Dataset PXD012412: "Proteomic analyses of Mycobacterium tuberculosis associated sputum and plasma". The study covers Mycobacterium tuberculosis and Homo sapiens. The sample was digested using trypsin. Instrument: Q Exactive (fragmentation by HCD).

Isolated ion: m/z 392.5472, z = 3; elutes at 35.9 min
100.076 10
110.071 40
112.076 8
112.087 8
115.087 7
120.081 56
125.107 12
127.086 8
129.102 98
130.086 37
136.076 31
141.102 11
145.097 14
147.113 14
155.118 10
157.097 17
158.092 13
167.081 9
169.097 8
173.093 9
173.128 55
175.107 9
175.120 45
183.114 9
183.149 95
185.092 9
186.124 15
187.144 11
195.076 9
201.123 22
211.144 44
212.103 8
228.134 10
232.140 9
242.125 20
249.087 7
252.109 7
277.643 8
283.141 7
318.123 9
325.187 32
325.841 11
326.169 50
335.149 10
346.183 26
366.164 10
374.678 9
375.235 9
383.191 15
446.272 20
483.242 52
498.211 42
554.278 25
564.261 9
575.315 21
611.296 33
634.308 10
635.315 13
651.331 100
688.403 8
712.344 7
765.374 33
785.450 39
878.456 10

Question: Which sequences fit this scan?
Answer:
- LSPLNPAHNGR 99%

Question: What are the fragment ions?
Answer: y1 +R = 175.120 | y2 +G = 232.140 | y3 +N = 346.183 | y4 +H = 483.242 | y4^2 = 242.125 | y5 +A = 554.278 | y5^2 = 277.643 | y6 +P = 651.331 | y6^2 = 326.169 | y7 +N = 765.374 | y7^2 = 383.191 | y8 +L = 878.456 | y9^3 +P = 325.841 | b2 +LS = 201.123 | y1-17 = 158.092 | y6-17 = 634.308 | y7-17^2 = 374.678 | b2-18 = 183.114 | a2 = 173.128 | internal-NPA = 283.141 | internal-PLN = 325.187 | Imm-H = 110.071 | Imm-R-17 = 112.087